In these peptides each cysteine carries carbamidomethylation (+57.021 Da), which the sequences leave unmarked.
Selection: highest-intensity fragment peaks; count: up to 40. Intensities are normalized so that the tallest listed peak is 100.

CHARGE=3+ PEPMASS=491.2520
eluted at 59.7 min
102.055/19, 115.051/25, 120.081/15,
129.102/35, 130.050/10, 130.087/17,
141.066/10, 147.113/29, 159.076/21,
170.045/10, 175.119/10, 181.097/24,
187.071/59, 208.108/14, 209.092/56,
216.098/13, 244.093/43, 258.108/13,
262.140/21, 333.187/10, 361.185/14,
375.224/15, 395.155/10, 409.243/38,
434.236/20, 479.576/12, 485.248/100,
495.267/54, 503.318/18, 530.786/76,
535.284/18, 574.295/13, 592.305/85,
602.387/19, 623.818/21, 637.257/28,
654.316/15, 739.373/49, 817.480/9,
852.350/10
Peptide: QPGEAGDSQVKIDK [very strong, 99%]
Mods: none; Molecular formula: C61H102N18O24; Calculated mass: 1470.7314 Da; Intensity explained: 66%; Cleavages seen: 9 of 13; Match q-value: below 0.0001
Matched peaks:
102.055 → E immonium
129.102 → y1-H2O
130.087 → y1-NH3
147.113 → y1
159.076 → int GE-CO
187.071 → int GE
208.108 → b2-H2O
209.092 → b2-NH3
216.098 → int SQ
258.108 → int GEA
262.140 → y2
375.224 → y3
395.155 → b4-NH3
409.243 → y7(2+)
485.248 → precursor-H2O(3+)
495.267 → y9(2+)
503.318 → y4
530.786 → y10(2+)
602.387 → y5
623.818 → y12(2+)
637.257 → b7-H2O
654.316 → b13-H2O(2+)
817.480 → y7
852.350 → b9-H2O
Looks chimeric with: GGEFGTTTGR (2+), giving b2 115.051, y1 175.119, b3 244.093, y3 333.187, y4 434.236, y5 535.284, y6 592.305, y7 739.373

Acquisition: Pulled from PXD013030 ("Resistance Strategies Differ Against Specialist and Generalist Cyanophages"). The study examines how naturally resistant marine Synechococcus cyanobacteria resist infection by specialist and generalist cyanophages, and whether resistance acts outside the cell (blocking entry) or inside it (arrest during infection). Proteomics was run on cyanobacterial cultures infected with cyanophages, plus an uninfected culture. Digestion enzyme: trypsin. Peptides were fragmented with HCD and the spectra were recorded on Q Exactive.